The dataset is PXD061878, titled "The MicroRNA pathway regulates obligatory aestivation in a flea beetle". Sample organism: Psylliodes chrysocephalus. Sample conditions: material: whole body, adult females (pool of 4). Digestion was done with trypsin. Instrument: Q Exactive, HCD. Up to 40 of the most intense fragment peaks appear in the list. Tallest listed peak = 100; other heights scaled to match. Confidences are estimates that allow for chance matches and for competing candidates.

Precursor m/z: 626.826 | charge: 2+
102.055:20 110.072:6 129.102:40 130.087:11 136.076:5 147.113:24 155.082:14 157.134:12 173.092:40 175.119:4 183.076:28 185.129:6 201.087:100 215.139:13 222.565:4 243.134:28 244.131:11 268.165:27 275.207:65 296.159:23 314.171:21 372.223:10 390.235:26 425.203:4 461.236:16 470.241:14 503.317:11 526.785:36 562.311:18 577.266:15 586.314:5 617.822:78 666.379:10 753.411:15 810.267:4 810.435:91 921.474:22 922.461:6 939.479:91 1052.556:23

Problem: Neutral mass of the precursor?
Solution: The m/z less the proton mass (1.00728), all multiplied by 2, is 1251.637 Da.

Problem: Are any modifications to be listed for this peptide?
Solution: No, none to report.

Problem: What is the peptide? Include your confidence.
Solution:
1. EAIEGSYIDKK, probability 99%

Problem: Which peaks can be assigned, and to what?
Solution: a1 = 102.055; y1-H2O = 129.102; y1-NH3 = 130.087; Y immonium = 136.076; y1 = 147.113; internal-AI-CO = 157.134; a2 = 173.092; b2-H2O = 183.076; internal-AI = 185.129; b2 = 201.087; internal-IE-CO = 215.139; internal-IE = 243.134; internal-DK = 244.131; y2 = 275.207; b3-H2O = 296.159; b3 = 314.171; y3-H2O = 372.223; y3 = 390.235; b4-H2O = 425.203; y8-H2O^2 = 461.236; y8^2 = 470.241; y4 = 503.317; y9^2 = 526.785; y10^2 = 562.311; precursor-H2O^2 = 617.822; y5 = 666.379; y6 = 753.411; y7 = 810.435; y8-H2O = 921.474; y8-NH3 = 922.461; y8 = 939.479; y9 = 1052.556